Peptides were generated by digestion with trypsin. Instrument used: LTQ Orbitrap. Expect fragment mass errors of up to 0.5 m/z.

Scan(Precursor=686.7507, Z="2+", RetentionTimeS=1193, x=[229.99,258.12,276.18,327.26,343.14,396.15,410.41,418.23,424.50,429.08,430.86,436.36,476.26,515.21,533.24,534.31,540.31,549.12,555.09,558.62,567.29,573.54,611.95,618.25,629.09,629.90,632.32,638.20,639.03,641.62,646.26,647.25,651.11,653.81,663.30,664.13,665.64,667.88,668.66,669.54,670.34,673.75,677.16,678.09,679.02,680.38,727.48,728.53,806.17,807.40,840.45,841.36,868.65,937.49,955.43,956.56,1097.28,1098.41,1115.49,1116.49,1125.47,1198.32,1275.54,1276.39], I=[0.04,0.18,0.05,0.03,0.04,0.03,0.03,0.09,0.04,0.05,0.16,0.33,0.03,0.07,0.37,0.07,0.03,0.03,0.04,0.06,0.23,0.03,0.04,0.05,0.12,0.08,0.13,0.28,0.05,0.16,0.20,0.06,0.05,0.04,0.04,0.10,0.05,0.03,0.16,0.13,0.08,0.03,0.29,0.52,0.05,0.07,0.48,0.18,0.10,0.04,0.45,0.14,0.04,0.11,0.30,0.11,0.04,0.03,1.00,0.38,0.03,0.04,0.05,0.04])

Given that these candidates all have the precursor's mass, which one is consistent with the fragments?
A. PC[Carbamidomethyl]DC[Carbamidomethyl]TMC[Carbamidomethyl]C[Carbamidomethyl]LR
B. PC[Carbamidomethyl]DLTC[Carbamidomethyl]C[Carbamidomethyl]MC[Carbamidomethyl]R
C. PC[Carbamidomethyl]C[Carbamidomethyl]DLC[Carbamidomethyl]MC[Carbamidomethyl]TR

The answer is C. Compare the matched b and y ions: 8 for A, 6 for B and 18 for C.

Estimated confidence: firm, 99%
Annotated peaks:
276.18,y2
436.36,y3
567.29,y4
727.48,y5
840.45,y6
955.43,y7
1115.49,y8
1275.54,y9
638.20,y9++
258.12,b2
418.23,b3
533.24,b4
646.26,b5
1198.32,b9
515.21,b4-H2O
937.49,y7-H2O or b7
678.09,prec-H2O++
534.31,b4 13C
647.25,b5 13C
728.53,y5 13C
841.36,y6 13C
956.56,y7 13C
1116.49,y8 13C
1276.39,y9 13C